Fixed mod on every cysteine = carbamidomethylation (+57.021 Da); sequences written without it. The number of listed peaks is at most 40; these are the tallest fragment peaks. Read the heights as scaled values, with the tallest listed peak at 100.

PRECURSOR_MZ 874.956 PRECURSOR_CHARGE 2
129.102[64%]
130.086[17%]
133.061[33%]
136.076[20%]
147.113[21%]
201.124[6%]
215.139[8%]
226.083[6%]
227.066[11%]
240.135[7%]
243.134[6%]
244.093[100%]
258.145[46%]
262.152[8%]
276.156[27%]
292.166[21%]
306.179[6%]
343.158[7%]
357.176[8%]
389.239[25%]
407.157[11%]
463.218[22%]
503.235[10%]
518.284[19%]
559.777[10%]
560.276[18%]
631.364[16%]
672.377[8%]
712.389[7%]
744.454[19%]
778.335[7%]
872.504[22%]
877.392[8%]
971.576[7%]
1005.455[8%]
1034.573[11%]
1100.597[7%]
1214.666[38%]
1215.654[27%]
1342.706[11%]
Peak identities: 129.102 y1-H2O, 130.086 y1-NH3, 136.076 imm. Y, 147.113 y1, 215.139 int LE-CO, 226.083 b2-H2O, 227.066 b2-NH3, 243.134 int LE, 244.093 b2, 258.145 y2-H2O, 276.156 y2, 292.166 int YK, 343.158 int NEV, 357.176 int EVQ, 389.239 y3, 407.157 b3, 503.235 b8²⁺, 518.284 y4, 559.777 b9²⁺, 631.364 y5, 744.454 y6, 778.335 b6, 872.504 y7, 877.392 b7, 971.576 y8, 1005.455 b8, 1214.666 y10
Sequences that fit:
* DQYKNEVQLLEIEK (confidence 99%)
Share of listed intensity explained: 76%; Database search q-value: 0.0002; Organism: Mus musculus; Observed mass: 1747.897 Da; Residues whose order the peaks leave open: D1-Q2, N5-E6

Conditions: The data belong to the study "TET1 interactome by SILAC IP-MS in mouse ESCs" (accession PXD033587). The sample under study is from Mus musculus. Enzyme: trypsin. These are HCD spectra acquired on LTQ Orbitrap Velos.